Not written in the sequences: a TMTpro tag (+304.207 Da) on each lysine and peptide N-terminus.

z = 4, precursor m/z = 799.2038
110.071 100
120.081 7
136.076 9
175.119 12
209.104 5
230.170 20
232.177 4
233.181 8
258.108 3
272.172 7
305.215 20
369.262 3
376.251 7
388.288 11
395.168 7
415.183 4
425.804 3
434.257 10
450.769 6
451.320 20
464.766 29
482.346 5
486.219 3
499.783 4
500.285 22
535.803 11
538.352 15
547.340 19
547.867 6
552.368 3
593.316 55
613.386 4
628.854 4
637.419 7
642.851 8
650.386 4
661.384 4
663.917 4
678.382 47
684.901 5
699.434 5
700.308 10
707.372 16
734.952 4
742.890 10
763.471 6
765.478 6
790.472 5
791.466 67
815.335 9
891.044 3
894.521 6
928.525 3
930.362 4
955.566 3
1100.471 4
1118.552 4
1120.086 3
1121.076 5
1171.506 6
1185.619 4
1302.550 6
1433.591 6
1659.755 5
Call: ELMLHAADVEALQAAKEQVSK (prob. 0.99)
Modified residues: only the fixed ones; Elemental formula: C122[13C]21H240N30[15N]6O42S; Share of listed intensity explained: 73%; Backbone bonds with an ion: 19 of 20; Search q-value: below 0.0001; From protein: Nucleoprotein TPR (TPR, P12270); Observed mass: 3192.786 Da; Residues the ladder does not order: L12-Q13
Labelled peaks: 451.320 (y1), 538.352 (y2), 637.419 (y3), 765.478 (y4), 894.521 (y5), 663.917 (y6++), 699.434 (y7++), 734.952 (y8++), 891.044 (y11++), 955.566 (y12++), 434.257 (b1), 547.340 (b2), 678.382 (b3), 791.466 (b4), 928.525 (b5), 464.766 (b5++), 500.285 (b6++), 535.803 (b7++), 1185.619 (b8), 593.316 (b8++), 642.851 (b9++), 707.372 (b10++), 742.890 (b11++), 790.472 (y9-NH3++), 650.386 (a3), 763.471 (a4), 209.104 (internal HA), 258.108 (internal EQ), 395.168 (internal HAAD), 415.183 (internal ADVE), 110.071 (immonium H), 305.215 (tag ion)

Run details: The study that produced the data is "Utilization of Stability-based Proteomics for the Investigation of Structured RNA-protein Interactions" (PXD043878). Origin (species): Homo sapiens. Recorded for this sample: strain: LNCaP; material: nuclear lysate. The peptides result from digestion with trypsin. Data were collected with HCD fragmentation on Orbitrap Exploris 480.